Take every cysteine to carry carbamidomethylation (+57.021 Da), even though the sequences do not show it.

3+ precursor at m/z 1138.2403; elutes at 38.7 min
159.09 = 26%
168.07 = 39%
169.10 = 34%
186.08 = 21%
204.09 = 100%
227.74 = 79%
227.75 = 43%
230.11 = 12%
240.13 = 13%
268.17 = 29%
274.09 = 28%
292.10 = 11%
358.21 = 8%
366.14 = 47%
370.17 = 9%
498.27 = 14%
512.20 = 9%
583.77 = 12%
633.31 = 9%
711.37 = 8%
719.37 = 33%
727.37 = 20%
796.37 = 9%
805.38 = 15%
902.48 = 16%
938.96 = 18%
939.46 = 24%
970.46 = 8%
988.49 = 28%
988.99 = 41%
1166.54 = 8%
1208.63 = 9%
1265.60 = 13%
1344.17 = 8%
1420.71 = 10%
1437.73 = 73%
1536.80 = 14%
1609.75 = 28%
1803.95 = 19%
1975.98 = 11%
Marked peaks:
mz,ion
159.09,Imm-W
169.10,internal AP
230.11,y2
240.13,internal APA
268.17,internal PAV
358.21,y3
370.17,internal QPSG
498.27,internal PSGQK
583.77,b11 2+
633.31,b12 2+
719.37,y14 2+
727.37,y7
796.37,b15-H2O 2+
805.38,b15 2+
902.48,y18 2+
938.96,b18 2+
939.46,b18 2+ isotope
970.46,y9
988.49,b19 2+
988.99,b19 2+ isotope
1166.54,b11
1265.60,b12
1420.71,y14-NH3
1437.73,y14
1536.80,y15
1609.75,b15
1803.95,y18
1975.98,b19
Best hit: INNAHTIGCNAVSWAPAVVPGSLIDQPSGQKPN (0.90)
PTMs: only the fixed ones
Formula: C148H234N44O47S
Calculated monoisotopic mass: 3411.6994 Da
Error: -0.1 ppm
Backbone bonds with an ion: 9 of 32
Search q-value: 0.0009
Neutral mass: 3411.699 Da
Cleavage: one end was not made by the enzyme
Residues the ladder does not order: I1-A11, S13-A15, P16-V18, P20-I24, D25-Q26, P27-Q30, P32-N33

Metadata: The proteins were cleaved with trypsin. The method of fragmentation was HCD.